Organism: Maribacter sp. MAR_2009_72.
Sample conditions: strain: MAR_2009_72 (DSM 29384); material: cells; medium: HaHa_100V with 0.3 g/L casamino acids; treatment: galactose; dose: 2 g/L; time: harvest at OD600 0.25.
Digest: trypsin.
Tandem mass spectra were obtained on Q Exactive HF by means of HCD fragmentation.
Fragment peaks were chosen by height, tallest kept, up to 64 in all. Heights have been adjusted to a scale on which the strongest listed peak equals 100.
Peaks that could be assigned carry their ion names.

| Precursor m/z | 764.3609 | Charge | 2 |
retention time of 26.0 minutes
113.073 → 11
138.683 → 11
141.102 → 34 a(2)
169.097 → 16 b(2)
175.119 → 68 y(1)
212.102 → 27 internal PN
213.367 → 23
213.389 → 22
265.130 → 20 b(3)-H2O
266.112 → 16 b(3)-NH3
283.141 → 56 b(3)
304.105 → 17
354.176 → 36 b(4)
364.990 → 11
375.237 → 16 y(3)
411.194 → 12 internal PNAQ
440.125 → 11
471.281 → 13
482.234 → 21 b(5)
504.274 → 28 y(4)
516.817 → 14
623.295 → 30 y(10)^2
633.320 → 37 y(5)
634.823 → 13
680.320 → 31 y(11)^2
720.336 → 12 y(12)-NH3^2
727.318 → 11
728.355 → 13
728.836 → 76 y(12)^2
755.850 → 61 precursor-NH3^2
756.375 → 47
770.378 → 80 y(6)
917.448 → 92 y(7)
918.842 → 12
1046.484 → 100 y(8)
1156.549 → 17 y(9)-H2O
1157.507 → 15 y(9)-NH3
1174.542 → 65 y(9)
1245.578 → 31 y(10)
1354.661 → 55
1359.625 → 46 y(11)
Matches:
1. APNAQEFHEETVR - secure, 99%
Modified residues: none
Calculated mass: 1526.7114 Da
Share of listed intensity explained: 79%
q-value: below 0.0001
Protein match: asparagine synthase (glutamine-hydrolyzing) (SAMN05192540_2099, A0A1H4NY96)
Location: 364-376
Neutral mass: 1526.707 Da
Residues the ladder does not order: T11-V12